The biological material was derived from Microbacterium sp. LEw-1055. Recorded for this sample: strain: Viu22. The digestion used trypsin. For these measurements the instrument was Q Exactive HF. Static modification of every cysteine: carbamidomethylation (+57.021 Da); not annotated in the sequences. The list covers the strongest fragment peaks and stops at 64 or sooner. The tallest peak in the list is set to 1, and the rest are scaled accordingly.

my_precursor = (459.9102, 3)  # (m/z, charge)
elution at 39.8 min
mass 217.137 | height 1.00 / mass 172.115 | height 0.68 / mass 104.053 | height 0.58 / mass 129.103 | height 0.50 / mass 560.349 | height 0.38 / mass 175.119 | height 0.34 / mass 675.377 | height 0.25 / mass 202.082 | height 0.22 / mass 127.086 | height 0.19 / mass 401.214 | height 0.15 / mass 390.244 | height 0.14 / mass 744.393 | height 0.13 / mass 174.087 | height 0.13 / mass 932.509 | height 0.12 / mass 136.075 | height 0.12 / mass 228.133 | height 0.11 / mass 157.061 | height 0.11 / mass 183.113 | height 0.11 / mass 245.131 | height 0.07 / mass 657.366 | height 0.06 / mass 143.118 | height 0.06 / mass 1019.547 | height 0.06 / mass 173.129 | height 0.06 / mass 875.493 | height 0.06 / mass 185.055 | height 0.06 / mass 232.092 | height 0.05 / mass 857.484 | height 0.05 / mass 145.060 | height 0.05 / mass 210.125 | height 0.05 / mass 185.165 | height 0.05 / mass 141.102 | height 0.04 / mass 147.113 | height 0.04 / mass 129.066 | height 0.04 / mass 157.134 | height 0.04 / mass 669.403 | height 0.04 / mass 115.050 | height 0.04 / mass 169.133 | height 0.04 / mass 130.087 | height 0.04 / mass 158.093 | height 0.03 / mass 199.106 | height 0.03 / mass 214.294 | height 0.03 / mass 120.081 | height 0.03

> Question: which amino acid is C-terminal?
The residue is arginine (R).

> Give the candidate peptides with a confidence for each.
MINSGSLDGLSKR
Reliability: 99%

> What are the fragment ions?
175.119 y1+ | 390.244 y3+ | 560.349 y5+ | 675.377 y6+ | 875.493 y8+ | 932.509 y9+ | 1019.547 y10+ | 245.131 b2+ | 158.093 y1-NH3+ | 657.366 y6-H2O+ | 857.484 y8-H2O+ | 217.137 a2+ | 145.060 internal SG | 174.087 internal NS-CO | 202.082 internal NS | 228.133 internal IN | 232.092 internal SGS | 104.053 Imm-M